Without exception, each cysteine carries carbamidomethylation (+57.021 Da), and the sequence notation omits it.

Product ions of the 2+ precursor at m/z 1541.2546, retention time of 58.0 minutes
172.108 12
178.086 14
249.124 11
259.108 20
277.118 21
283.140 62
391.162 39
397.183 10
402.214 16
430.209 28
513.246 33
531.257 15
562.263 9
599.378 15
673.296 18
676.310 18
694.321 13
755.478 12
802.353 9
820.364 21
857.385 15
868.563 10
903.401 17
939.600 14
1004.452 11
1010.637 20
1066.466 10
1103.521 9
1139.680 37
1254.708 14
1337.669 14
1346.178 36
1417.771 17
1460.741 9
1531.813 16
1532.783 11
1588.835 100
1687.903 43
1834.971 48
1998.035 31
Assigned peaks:
a1: 178.086
a2: 249.124
b2-H2O: 259.108
b2: 277.118
int ANP: 283.140
b3: 391.162
int NPGQ: 397.183
int PGQF: 430.209
int PGQFT: 531.257
y5: 599.378
b6: 673.296
int PGQFTY: 694.321
y6: 755.478
b7-H2O: 802.353
b7: 820.364
y7: 868.563
b8-H2O: 903.401
y8: 939.600
y9: 1010.637
b9-H2O: 1066.466
y10: 1139.680
y11: 1254.708
y23-NH3^2+: 1337.669
y23^2+: 1346.178
y12: 1417.771
y13: 1531.813
y14: 1588.835
y15: 1687.903
y16: 1834.971
y17: 1998.035
Best match: (ac)-YANPGQFTYYFVGNYDEAALRPLIEK
Certainty: fairly high
Formula: C145H205N33O42
Explained intensity: 84%
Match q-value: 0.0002
Precursor neutral mass: 3080.495 Da
Order not shown by the fragments: Y1-A2, P4-Q6, T8-Y9, P22-K26

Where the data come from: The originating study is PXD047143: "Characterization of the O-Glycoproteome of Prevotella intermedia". The sample is from Prevotella intermedia ATCC 25611 = DSM 20706. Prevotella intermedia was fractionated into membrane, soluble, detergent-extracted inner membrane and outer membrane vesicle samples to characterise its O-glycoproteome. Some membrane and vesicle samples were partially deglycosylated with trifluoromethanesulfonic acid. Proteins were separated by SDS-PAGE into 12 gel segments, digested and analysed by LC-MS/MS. Sample conditions: strain: ATCC 25611. Protein cleavage by trypsin. Mass spectrometer used: Orbitrap Fusion Lumos.